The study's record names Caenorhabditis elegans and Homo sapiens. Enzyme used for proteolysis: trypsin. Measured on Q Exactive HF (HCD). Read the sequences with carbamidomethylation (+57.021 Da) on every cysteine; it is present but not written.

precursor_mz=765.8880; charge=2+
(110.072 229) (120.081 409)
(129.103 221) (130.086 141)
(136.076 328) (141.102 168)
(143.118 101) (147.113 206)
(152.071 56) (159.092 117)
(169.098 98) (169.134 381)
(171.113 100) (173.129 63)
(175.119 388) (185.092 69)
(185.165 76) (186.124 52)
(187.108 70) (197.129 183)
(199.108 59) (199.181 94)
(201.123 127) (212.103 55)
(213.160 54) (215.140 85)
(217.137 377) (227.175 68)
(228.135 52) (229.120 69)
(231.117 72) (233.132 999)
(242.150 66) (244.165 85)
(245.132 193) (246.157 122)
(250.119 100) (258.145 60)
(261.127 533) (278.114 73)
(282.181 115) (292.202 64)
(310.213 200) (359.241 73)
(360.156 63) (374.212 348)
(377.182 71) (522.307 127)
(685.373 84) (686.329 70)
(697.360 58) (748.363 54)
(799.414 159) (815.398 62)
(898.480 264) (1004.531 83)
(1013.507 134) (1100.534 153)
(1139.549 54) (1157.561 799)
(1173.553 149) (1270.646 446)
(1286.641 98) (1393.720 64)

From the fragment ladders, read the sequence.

Since the precursor at m/z 765.8880 has charge 2+, its neutral mass is 1529.761 Da.

The y series goes from the C-terminus, and its starting value is water plus a proton (19.018):
y1 175.119: +156.101 = R
y2 246.157: +71.038 = A
y3 359.241: +113.084 = L/I
y4 522.307: +163.066 = Y
y5 685.373: +163.066 = Y
y6 799.414: +114.041 = N
y7 898.480: +99.066 = V
y8 1013.507: +115.027 = D
y9 1100.534: +87.027 = S
y10 1157.561: +57.027 = G
y11 1270.646: +113.085 = L/I
Interval from the last y ion to the full peptide (MH+): 260.12 = a gap (could be L/I + M(+15.99), or P + Y, in either order)

The b ions, taken from the N-terminus, build up from a proton (1.007):
b2 261.127: +260.120 = a gap (could be L/I + M(+15.99), or P + Y, in either order)
b3 374.212: +113.085 = L/I

These singly charged ions give only part of the sequence: (260.120 Da)LGSDVNYYLAR. Each L may be isoleucine.

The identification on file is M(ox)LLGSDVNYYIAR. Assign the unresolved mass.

260.120 = M(ox)L (calculated 260.119)
Whole peptide: calculated 1529.755 Da, measured 1529.761.

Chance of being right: 0.99
Identified fragments:
* 233.132 = a2
* 1157.561 = y10
* 261.127 = b2
* 1270.646 = y11
* 175.119 = y1
* 374.212 = b3
* 136.076 = imm. Y
* 898.480 = y7
* 310.213 = b3-CH4SO
* 197.129 = b2-CH4SO
* 799.414 = y6
* 1100.534 = y9
* 1013.507 = y8
* 522.307 = y4
* 246.157 = y2
* 143.118 = internal LG-CO
* 171.113 = internal LG
* 250.119 = internal NY-CO
* 199.181 = internal LL-CO
* 685.373 = y5
* 278.114 = internal NY
* 359.241 = y3
* 377.182 = internal VNY
* 227.175 = internal LL
* 258.145 = internal LGS
* 1139.549 = y10-H2O